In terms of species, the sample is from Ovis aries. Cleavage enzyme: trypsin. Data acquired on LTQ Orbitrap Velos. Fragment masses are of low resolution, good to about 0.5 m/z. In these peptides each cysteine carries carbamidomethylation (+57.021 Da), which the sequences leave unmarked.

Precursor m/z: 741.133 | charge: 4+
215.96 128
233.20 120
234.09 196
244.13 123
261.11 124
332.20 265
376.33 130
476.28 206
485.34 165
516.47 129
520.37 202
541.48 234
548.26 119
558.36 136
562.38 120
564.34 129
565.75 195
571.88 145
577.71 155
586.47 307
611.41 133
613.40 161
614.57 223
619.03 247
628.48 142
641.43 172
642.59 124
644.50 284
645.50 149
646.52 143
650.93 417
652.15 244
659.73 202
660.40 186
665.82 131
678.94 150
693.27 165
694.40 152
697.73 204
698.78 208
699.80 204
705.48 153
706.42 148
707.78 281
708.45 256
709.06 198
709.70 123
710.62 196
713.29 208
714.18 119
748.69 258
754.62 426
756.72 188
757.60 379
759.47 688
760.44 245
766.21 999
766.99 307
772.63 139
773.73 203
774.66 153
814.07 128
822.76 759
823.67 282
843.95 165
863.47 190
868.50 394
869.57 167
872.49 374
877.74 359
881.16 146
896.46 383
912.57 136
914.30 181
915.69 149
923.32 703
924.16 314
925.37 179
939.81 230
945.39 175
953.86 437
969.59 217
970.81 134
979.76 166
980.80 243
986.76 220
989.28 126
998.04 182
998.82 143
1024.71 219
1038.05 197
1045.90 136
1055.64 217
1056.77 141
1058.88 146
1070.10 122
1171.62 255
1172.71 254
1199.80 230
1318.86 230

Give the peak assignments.
y_3 332.20
y_5 516.47
y_6 644.50
y_7 759.47
y_8 872.49
y_13(2+) 708.45
y_14(2+) 766.21
y_15(2+) 822.76
y_17(2+) 953.86
b_5 641.43
b_7 868.50
b_8 969.59
b_8(2+) 485.34
b_10 1171.62
b_10(2+) 586.47
b_15(2+) 881.16
b_23(3+) 877.74
y_10-H2O 1055.64
b_4-H2O 476.28
a_5 613.40
y_16(2+) or b_24(3+) 896.46
y_6 M+1 645.50
y_7 M+1 760.44
b_7 M+1 869.57
y_10-H2O M+1 1056.77

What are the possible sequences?
LNEHFLNTSDFLDTIKSNLDKALGQQ 0.90

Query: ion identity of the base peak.
Ion: y_14(2+). m/z: 766.21. Corresponds to the last 14 residues (DTIKSNLDKALGQQ), charge 2+.

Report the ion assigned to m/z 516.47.
The peak at m/z 516.47 is assigned to y_5, which represents the last 5 residues (ALGQQ), charge 1+.

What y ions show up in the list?
y3, y5, y6, y7, y8, y13, y14, y15 and y17.